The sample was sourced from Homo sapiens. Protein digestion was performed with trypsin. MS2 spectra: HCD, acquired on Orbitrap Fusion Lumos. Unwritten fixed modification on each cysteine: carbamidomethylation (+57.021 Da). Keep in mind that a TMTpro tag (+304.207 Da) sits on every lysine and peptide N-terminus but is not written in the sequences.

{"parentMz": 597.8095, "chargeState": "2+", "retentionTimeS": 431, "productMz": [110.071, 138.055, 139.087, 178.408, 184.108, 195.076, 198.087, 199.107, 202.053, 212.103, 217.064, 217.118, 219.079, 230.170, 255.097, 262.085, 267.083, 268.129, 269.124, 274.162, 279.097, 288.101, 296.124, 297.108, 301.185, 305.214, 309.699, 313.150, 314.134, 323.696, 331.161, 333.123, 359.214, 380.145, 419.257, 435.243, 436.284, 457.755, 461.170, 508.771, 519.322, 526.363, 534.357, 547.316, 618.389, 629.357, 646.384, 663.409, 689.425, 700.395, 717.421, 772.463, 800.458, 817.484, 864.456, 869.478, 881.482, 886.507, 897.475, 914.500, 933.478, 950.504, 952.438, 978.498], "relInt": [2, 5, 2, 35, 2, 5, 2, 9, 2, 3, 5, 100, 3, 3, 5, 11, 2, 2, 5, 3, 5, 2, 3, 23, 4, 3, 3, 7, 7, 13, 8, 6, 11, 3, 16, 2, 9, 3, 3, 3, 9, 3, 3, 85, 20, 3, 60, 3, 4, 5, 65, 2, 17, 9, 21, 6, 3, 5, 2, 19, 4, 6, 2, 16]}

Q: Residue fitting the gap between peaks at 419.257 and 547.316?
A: The interval measures 128.059 and matches glutamine (Q), residue mass 128.059.

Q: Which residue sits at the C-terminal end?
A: T = threonine.

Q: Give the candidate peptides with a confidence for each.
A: NQVAM(ox)NPT
P(correct): 0.99

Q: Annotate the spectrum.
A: 217.118: y2; 331.161: y3; 419.257: b1; 547.316: b2; 646.384: b3; 717.421: b4; 864.456: b5; 978.498: b6; 199.107: y2-H2O; 313.150: y3-H2O; 314.134: y3-NH3; 461.170: y4-NH3; 629.357: b3-NH3; 700.395: b4-NH3; 800.458: b5-CH4SO; 914.500: b6-CH4SO; 519.322: a2; 618.389: a3; 689.425: a4; 950.504: a6; 184.108: NP-CO internal; 212.103: NP internal; 219.079: AM(ox) internal; 262.085: M(ox)N internal; 333.123: AM(ox)N internal; 305.214: tag ion

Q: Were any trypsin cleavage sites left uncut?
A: The peptide contains none.

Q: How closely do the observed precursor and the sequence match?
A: By calculation the m/z is 597.8090, which means an error of +0.8 ppm.